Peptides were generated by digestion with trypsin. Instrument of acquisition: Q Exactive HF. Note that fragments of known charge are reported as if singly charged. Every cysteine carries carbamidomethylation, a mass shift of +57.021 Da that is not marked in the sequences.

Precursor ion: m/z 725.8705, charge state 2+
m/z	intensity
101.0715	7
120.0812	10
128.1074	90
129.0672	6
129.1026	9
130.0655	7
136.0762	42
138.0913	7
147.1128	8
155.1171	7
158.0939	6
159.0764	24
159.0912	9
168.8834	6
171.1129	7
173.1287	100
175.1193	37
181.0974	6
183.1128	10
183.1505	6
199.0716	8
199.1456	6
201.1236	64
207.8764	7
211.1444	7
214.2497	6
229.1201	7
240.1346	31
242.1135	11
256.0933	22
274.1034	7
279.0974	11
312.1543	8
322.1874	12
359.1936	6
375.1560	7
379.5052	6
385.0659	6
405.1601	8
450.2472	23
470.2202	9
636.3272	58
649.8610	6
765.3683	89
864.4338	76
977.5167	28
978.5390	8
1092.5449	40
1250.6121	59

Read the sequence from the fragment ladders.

A precursor at m/z 725.8705 with charge 2+ means a neutral mass of 1449.726 Da.

y series, read from the C-terminus, beginning at water plus a proton (19.018):
y1 175.1193: +156.1015 = R
y2 322.1874: +147.0681 = F
y3 450.2472: +128.0598 = Q
y4 636.3272: +186.0800 = W
y5 765.3683: +129.0411 = E
y6 864.4338: +99.0655 = V
y7 977.5167: +113.0829 = L/I
y8 1092.5449: +115.0282 = D
y10 1250.6121: +158.0672 = a gap, perhaps A + S, or G + T
Between the last y ion and the whole peptide (MH+): 200.12 = a gap, perhaps L/I + S, or T + V

Beginning at a proton (1.007), read the b ions from the N-terminus:
b2 201.1236: +200.1163 = a gap, perhaps L/I + S, or T + V
b4 359.1936: +158.0700 = a gap, perhaps A + S, or G + T

From these steps alone: [gap 200.1163][gap 158.0700]DLVEWQFR. I and L are not distinguished.

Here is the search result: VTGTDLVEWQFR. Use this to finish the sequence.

200.1163 = VT (calculated 200.116)
158.0700 = GT (calculated 158.069)
Total: 1449.725 Da calculated, 1449.726 Da from the precursor.

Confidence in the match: 99%
Peaks accounted for:
173.1287: a2
765.3683: y5
864.4338: y6
201.1236: b2
1250.6121: y10
636.3272: y4
1092.5449: y8
175.1193: y1
240.1346: b3-H2O
977.5167: y7
159.0764: int. TG
450.2472: y3
256.0933: int. GTD-H2O
322.1874: y2
120.0812: immonium F
183.1128: b2-H2O
159.0912: immonium W
229.1201: int. DL
101.0715: immonium Q
274.1034: int. GTD
359.1936: b4
158.0939: y1-NH3